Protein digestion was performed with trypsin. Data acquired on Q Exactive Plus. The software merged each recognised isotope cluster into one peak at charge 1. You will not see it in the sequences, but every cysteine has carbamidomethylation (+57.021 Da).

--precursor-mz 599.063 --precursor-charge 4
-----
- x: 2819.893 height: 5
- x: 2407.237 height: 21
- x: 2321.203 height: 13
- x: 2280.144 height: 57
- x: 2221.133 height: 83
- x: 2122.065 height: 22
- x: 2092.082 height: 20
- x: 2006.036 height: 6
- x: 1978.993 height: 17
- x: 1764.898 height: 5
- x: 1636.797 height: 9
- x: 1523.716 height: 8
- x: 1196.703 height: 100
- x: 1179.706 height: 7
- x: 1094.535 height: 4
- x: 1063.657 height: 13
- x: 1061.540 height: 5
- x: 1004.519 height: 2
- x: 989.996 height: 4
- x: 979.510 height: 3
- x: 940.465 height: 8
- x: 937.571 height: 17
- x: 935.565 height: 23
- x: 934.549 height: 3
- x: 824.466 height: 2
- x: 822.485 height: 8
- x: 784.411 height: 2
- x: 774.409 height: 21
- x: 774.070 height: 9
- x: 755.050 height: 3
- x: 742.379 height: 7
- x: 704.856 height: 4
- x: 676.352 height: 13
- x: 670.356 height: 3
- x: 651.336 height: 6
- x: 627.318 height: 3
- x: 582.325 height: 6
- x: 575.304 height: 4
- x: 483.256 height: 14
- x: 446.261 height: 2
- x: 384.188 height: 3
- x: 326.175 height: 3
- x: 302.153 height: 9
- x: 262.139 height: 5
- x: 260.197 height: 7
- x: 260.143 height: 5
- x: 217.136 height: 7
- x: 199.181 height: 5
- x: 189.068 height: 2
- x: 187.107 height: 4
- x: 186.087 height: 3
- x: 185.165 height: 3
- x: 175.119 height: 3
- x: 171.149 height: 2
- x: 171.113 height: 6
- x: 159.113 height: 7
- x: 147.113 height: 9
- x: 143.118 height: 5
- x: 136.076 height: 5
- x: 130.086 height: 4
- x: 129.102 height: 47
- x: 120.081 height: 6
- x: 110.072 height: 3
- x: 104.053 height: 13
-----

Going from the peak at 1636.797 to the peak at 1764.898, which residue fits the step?
The difference is 128.101, which corresponds to lysine (K), residue mass 128.095.

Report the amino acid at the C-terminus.
K, lysine.

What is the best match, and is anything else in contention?
LGMIVDKIDADKDGFVTEGELK
Estimated confidence: 0.99

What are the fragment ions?
immonium M	104.053
immonium F	120.081
y1-H2O	129.102
y1-NH3	130.086
a2	143.118
y1	147.113
b2	171.113
y2	260.197
b3	302.153
y4	446.261
y5	575.304
y17³⁺	627.318
y6	676.352
y13²⁺	704.856
y17²⁺	940.465
y9	979.510
y18²⁺	989.996
y10	1094.535
y14	1523.716
y15	1636.797
y16	1764.898
y18	1978.993
y19	2092.082
y21	2280.144

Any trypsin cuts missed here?
2 left uncut: after K7 and K12.

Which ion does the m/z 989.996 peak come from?
The signal at m/z 989.996 is annotated y18²⁺: the last 18 residues (VDKIDADKDGFVTEGELK), charge 2+.

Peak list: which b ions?
b2 and b3.